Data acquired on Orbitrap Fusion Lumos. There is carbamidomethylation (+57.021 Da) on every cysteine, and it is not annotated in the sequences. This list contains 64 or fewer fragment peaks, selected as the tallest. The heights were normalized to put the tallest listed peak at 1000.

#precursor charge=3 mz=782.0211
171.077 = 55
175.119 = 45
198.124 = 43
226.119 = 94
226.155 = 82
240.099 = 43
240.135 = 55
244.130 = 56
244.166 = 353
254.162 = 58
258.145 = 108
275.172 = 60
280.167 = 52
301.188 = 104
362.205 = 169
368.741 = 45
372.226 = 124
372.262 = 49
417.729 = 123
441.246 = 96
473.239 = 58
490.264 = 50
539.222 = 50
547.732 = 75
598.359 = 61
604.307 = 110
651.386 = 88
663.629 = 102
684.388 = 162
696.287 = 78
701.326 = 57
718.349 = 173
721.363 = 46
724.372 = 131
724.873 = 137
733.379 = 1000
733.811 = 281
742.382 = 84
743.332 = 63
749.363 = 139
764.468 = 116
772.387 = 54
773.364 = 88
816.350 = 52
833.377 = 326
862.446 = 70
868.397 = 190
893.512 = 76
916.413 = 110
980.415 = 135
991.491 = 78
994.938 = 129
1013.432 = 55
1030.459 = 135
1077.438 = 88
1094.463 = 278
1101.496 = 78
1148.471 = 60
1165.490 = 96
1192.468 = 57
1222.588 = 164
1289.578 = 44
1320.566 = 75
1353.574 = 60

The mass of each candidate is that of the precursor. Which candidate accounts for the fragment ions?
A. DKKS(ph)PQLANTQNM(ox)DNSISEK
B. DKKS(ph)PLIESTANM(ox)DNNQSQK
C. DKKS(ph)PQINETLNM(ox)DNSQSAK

(B)
Looking at matched b and y ions, we get 3 for A, 17 for B and 6 for C.

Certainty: 0.99
Ions assigned:
| m/z | ion |
|---|---|
| 226.12 | b2-H2O |
| 244.13 | b2 |
| 258.15 | y2-NH3 |
| 275.17 | y2 |
| 362.21 | y3 |
| 372.23 | b3 |
| 441.25 | b4-H3PO4 |
| 473.24 | y4-NH3 |
| 490.26 | y4 |
| 539.22 | b4 |
| 547.73 | y9^2 |
| 604.31 | y5 |
| 651.39 | b6-H3PO4 |
| 701.33 | y6-NH3 |
| 718.35 | y6 |
| 721.36 | a6 |
| 749.36 | b6 |
| 764.47 | b7-H3PO4 |
| 816.35 | y7-NH3 |
| 833.38 | y7 |
| 862.45 | b7 |
| 893.51 | b8-H3PO4 |
| 916.41 | y8-CH4SO |
| 980.42 | y8 |
| 991.49 | b8 |
| 1030.46 | y9-CH4SO |
| 1077.44 | y9-NH3 |
| 1094.46 | y9 |
| 1101.50 | y10-CH4SO |
| 1148.47 | y10-NH3 |
| 1165.49 | y10 |
| 1289.58 | y12-CH4SO |
| 1353.57 | y12 |